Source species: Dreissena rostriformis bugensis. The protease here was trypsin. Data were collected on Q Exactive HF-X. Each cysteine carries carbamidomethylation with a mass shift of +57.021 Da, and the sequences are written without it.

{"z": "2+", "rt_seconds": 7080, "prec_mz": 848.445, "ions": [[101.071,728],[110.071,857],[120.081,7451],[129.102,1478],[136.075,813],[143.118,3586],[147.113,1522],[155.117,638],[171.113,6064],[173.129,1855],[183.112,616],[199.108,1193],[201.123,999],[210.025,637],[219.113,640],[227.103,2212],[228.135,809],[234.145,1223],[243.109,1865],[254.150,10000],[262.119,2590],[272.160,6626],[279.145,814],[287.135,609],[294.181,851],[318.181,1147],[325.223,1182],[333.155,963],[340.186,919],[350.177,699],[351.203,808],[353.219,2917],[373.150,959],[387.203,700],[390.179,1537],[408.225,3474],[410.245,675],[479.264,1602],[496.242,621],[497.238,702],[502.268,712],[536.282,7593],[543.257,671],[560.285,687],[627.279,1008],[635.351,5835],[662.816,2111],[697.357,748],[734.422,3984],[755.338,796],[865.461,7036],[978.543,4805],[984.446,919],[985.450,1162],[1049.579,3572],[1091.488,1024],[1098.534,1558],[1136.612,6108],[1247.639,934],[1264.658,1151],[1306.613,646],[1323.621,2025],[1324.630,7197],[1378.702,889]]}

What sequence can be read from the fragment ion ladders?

Precursor at m/z 848.445 and 2+, hence neutral mass 1694.875 Da.

From the C-terminus, the y series, with water plus one proton (19.018) as its origin:
y1 147.113: +128.095 = K
y2 294.181: +147.068 = F
y3 351.203: +57.022 = G
y4 408.225: +57.022 = G
y5 479.264: +71.039 = A
y6 536.282: +57.018 = G
y7 635.351: +99.069 = V
y8 734.422: +99.071 = V
y9 865.461: +131.039 = M
y10 978.543: +113.082 = L/I
y11 1049.579: +71.036 = A
y12 1136.612: +87.033 = S
y14 1378.702: +242.090 = a gap, perhaps N + Q
Step from the last y ion to MH+: 317.18 = an open gap

Series: b; read from: N-terminus; start: a proton (1.007):
b2 171.113: +170.106 = a gap, perhaps A + V, or G + L/I
b3 318.181: +147.068 = F
b5 560.285: +242.104 = a gap, perhaps N + Q

Putting the steps together: {170.106}F{242.104}SALMVVGAGGFK. This is not a full sequence. Read L as L or I.

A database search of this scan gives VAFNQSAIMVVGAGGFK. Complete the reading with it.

The gap of 170.106 is VA, calculated 170.106.
The gap of 242.104 is NQ, calculated 242.102.
Peptide mass: 1694.881 Da (calculated).

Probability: 99%
Annotated peaks:
147.113: y1
294.181: y2
351.203: y3
408.225: y4
479.264: y5
536.282: y6
635.351: y7
734.422: y8
865.461: y9
978.543: y10
1049.579: y11
1136.612: y12
1378.702: y14
171.113: b2
318.181: b3
560.285: b5
129.102: y1-H2O
1247.639: y13-NH3
543.257: b5-NH3
143.118: a2
219.113: AF internal
228.135: VGA internal
243.109: NQ internal
254.150: SAI-H2O internal
262.119: FN internal
272.160: SAI internal
287.135: QSA internal
333.155: AFN internal
390.179: FNQ internal
101.071: immonium Q
120.081: immonium F